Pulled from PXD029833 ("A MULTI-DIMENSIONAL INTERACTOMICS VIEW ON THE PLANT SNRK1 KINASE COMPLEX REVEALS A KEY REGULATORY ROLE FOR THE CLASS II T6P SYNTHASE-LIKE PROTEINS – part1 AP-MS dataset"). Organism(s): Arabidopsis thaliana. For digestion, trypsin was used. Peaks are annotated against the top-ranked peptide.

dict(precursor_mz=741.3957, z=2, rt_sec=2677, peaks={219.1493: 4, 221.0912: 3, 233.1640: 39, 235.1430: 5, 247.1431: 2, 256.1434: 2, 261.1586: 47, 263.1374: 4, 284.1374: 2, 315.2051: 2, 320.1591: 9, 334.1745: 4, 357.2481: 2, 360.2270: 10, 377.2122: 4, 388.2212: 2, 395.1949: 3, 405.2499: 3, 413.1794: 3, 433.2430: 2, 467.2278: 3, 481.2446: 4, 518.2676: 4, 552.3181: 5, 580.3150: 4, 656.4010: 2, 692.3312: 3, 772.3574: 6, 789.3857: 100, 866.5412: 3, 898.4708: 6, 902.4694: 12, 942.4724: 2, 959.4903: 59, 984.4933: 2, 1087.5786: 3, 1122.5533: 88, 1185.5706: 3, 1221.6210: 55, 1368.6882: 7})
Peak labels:
y6: 789.39
y9: 1122.55
y8: 959.49
y10: 1221.62
b2: 261.16
a2: 233.16
y7: 902.47
b3: 360.23
internal-VYG: 320.16
y11: 1368.69
y6-NH3: 772.36
internal-VY-CO: 235.14
a5: 552.32
internal-YGL: 334.17
y3: 377.21
internal-FV-CO: 219.15
internal-VY: 263.14
b5: 580.32
internal-FVYG: 467.23
y6++: 395.19
y5: 692.33
internal-PWE: 413.18
internal-YG: 221.09
internal-VYGL: 433.24
internal-PW-CO: 256.14
internal-PW: 284.14
y8-NH3: 942.47
internal-FV: 247.14
Ranked matches:
1. IFVYGLPWETTR, 99%
Elemental formula: C72H104N16O18 | Monoisotopic mass: 1480.7715 Da | Intensity explained: 93% | Bonds covered: 8 of 11 | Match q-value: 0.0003 | Residues the ladder does not order: W8-E9, T10-R12